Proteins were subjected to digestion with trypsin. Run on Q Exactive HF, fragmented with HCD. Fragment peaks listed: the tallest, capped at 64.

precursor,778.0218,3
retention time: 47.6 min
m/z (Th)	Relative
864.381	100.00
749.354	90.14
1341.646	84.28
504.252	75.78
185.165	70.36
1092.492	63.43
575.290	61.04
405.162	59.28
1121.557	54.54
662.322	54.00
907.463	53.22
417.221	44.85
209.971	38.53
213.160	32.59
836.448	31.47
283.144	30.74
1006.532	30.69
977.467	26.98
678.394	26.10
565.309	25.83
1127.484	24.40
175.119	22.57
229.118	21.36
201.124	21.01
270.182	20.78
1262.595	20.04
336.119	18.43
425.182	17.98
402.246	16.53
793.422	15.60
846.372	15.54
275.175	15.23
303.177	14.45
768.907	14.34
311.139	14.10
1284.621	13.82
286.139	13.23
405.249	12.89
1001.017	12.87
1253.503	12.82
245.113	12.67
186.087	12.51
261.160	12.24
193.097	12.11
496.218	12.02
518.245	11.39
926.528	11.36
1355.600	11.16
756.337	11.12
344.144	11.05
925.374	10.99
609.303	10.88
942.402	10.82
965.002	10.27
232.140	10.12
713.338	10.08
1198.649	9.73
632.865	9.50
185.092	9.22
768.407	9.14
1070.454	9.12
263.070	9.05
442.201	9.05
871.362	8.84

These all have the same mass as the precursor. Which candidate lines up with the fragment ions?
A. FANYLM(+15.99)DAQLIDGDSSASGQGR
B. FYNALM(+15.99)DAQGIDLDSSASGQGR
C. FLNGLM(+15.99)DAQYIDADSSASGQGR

Select B (FYNALM(+15.99)DAQGIDLDSSASGQGR).

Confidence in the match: 99%
Identified fragments: 175.119 y1 | 186.087 NA internal | 201.124 ID-CO internal | 229.118 ID internal | 232.140 y2 | 263.070 M(+15.99)D internal | 283.144 a2 | 286.139 GID internal | 311.139 b2 | 344.144 DLD internal | 417.221 y4 | 425.182 b3 | 496.218 b4 | 504.252 y5 | 575.290 y6 | 609.303 b5 | 662.322 y7 | 749.354 y8 | 756.337 b6 | 846.372 y9-H2O | 864.381 y9 | 871.362 b7 | 925.374 b8-NH3 | 942.402 b8 | 977.467 y10 | 1070.454 b9 | 1092.492 y11 | 1127.484 b10 | 1262.595 y13 | 1355.600 b12
Further peaks fit a co-eluting peptide: VLGYDVNDLYVQR, charge 2, m/z 777.40; its peaks: 213.160 b2 | 270.182 b3 | 303.177 y2 | 402.246 y3 | 565.309 y4 | 678.394 y5 | 793.422 y6 | 907.463 y7 | 1006.532 y8 | 1121.557 y9 | 1284.621 y10 | 1341.646 y11